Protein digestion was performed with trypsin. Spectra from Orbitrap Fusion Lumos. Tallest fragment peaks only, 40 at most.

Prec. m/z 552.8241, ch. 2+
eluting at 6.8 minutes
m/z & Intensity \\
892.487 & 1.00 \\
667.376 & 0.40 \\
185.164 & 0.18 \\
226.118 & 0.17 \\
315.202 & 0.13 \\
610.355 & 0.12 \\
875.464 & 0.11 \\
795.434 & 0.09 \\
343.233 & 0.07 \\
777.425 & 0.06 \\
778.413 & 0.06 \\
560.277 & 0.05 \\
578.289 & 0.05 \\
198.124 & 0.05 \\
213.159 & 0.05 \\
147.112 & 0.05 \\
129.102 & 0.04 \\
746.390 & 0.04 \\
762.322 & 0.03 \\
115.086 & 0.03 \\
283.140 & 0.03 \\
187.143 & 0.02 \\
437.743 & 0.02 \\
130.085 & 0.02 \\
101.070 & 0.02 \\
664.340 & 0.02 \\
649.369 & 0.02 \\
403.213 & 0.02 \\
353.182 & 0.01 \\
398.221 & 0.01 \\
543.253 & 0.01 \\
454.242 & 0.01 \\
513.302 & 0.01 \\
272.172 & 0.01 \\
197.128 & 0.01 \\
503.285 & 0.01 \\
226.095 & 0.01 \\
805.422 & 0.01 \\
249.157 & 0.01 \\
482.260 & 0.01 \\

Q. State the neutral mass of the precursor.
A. With 1.00728 as the proton mass, (m/z − 1.00728) × 2 = 1103.634 Da.

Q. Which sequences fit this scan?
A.
1) VLPQGPPTPAK (prob. 99%)

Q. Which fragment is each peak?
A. imm Q = 101.070, y(1)-H2O = 129.102, y(1)-NH3 = 130.085, y(1) = 147.112, a(2) = 185.164, PQ-CO internal = 198.124, b(2) = 213.159, PQ internal = 226.118, PQG internal = 283.140, y(3) = 315.202, GPPT internal = 353.182, y(8)++ = 398.221, y(9)-H2O++ = 437.743, y(10)++ = 503.285, y(5) = 513.302, PQGPPT internal = 578.289, y(6) = 610.355, y(7)-H2O = 649.369, y(7) = 667.376, y(8)-H2O = 777.425, y(8)-NH3 = 778.413, y(8) = 795.434, y(9)-NH3 = 875.464, y(9) = 892.487